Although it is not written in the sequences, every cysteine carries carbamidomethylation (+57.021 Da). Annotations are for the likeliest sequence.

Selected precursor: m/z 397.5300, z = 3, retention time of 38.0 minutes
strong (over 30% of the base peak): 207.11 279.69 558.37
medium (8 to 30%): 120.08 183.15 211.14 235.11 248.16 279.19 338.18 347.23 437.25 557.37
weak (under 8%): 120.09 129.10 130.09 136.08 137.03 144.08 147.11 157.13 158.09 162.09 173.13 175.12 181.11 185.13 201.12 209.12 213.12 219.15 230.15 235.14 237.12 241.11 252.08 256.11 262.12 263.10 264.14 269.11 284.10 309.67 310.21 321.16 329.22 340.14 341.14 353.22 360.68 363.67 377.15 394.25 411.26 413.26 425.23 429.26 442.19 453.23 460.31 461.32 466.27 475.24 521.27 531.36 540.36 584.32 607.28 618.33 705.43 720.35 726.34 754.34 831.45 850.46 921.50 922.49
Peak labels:
175.12,y1 +R
338.18,y2 +Y
437.25,y3 +V
584.32,y4 +F
922.49,y8
269.11,b2 +MH
340.14,b3 +A
453.23,b4 +I
607.28,b6 +N(-nh3)G
754.34,b7 +F
158.09,y1-NH3
321.16,y2-NH3
241.11,a2
425.23,a4
726.34,a7
120.08,immonium F
136.08,immonium Y
Proposed peptide: MHAIN(-nh3)GFVYR
Conf.: moderate
Neutral mass: 1189.568 Da

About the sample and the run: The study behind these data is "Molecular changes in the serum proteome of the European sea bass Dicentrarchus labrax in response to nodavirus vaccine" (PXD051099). The sample was prepared from Dicentrarchus labrax. Conditions of this sample: material: blood serum. The peptides come from proteins digested with trypsin. Acquisition was done on Orbitrap Exploris 480.